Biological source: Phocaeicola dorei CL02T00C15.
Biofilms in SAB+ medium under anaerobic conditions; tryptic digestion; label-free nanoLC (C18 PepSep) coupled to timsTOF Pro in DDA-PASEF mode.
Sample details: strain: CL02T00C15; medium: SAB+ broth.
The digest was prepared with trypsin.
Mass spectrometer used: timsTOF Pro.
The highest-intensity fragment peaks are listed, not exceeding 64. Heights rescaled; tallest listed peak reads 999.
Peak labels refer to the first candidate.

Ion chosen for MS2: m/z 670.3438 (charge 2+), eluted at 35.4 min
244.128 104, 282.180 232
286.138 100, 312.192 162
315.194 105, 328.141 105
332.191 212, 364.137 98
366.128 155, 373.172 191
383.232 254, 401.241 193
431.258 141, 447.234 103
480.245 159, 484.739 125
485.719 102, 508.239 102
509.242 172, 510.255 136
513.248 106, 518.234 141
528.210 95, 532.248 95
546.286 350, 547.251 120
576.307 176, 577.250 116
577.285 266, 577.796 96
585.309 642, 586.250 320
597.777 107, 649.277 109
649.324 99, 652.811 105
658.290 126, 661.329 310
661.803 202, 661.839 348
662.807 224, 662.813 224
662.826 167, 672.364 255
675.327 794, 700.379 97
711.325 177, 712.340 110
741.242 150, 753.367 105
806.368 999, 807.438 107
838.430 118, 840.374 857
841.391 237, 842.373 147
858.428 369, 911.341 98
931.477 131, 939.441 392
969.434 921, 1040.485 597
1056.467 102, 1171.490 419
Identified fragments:
  282.180 b3-H2O
  383.232 b4-H2O
  401.241 b4
  510.255 y4
  577.285 y10++
  661.329 parent-H2O++
  711.325 y6
  840.374 y7
  939.441 y8
  1040.485 y9
Shortlist: {"VSITVENSSEFK": "99%"}
PTMs: none | Molecular formula: C58H94N14O22 | Precursor mass error: +4.7 ppm | Bonds covered: 6 of 11 | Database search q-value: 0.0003 | Protein's organism: Phocaeicola dorei | Observed mass: 1338.673 Da | Order taken from the database: V1-S2, N7-S8, S9-K12
Looks chimeric with: GLDSYMEDVANK, 2+, precursor 671.30. Ions: b3 286.138, y3 332.191, b4 373.172, y4 431.258, y5 546.286, y6 675.327, y7 806.368, b8 911.341, y8 969.434, y9 1056.467, y10 1171.490